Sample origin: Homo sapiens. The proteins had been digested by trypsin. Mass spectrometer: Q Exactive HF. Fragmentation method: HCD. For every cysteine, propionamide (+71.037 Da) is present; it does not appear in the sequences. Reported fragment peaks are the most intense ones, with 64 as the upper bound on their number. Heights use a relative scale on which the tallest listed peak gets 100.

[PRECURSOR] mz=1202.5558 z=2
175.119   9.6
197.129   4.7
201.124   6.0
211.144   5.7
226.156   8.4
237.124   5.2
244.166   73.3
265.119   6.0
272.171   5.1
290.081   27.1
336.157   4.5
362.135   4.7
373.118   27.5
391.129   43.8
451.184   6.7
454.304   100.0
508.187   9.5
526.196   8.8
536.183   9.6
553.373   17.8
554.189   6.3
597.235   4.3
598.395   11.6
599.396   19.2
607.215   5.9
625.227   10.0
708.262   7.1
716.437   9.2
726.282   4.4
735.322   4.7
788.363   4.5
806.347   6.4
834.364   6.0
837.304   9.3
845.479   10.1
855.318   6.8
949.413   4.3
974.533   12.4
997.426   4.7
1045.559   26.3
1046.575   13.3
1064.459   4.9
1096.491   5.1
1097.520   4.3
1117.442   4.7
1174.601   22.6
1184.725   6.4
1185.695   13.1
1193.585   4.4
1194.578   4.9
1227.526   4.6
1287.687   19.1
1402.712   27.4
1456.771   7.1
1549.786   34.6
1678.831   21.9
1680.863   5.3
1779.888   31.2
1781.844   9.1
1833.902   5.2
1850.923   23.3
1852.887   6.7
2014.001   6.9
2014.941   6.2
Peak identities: y2 +PK = 244.166; y4 +PL = 454.304; y5 +V = 553.373; y6 +Y = 716.437; y7 +E = 845.479; y8 +E = 974.533; y9 +A = 1045.559; y10 +E = 1174.601; y11 +L = 1287.687; y12 +D = 1402.712; y13 +F = 1549.786; y14 +E = 1678.831; y15 +T = 1779.888; y16 +A = 1850.923; b2 +CD = 290.081; b3 +T = 391.129; b4 +Y = 554.189; b5 +A = 625.227; b6 +T = 726.282; b7 +E = 855.318; y2-H2O = 226.156; y16-NH3 = 1833.902; b3-H2O = 373.118; b4-H2O = 536.183; b5-H2O = 607.215; b6-H2O = 708.262; b7-H2O = 837.304; a4 = 526.196; a5 = 597.235; int(VP) = 197.129; int(PL) = 211.144; int(TY-CO) = 237.124; int(TY) = 265.119; int(TYA) = 336.157; int(DTYA) = 451.184
Leading candidate: CDTYATEFDLEAEEYVPLPK, 0.99
Mods: only the fixed ones; Mass error: +5.9 ppm; Share of listed intensity explained: 76%; Protein match: RuvB-like 1 (RUVBL1, Q9Y265); Precursor neutral mass: 2403.097 Da; Order not fixed by the main ion series: C1-D2, P17-L18, P19-K20